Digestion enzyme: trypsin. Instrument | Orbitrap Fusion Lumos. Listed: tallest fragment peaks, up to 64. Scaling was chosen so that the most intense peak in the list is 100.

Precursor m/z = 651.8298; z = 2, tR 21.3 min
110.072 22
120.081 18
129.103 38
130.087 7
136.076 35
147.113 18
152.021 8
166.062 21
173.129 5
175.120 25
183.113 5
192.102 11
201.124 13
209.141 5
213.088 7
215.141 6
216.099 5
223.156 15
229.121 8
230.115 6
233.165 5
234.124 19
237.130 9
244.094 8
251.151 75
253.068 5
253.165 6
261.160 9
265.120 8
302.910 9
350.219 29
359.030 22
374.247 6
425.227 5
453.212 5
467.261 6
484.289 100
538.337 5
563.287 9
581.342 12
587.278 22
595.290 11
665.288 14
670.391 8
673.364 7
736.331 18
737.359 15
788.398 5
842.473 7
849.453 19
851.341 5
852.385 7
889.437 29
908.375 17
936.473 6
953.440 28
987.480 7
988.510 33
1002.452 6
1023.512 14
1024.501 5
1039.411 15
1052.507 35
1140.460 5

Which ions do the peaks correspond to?
175.120 y1 +R
737.359 y7
852.385 y8 +D
953.440 y9 +T
1052.507 y10 +V
595.290 y11^2 +H
251.151 b2 +LH
350.219 b3 +V
673.364 y7-64
889.437 y9-64
988.510 y10-64
563.287 y11-64^2
223.156 a2
453.212 internal HVTD
110.072 H immonium

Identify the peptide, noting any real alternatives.
LHVTDTGVGM[+15.9949]TR (0.99)

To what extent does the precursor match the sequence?
The calculated m/z comes out at 651.8272, for an error of +4.0 ppm.

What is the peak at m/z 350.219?
That peak, m/z 350.219, is b3: the first 3 residues (LHV), charge 1+.

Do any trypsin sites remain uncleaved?
None.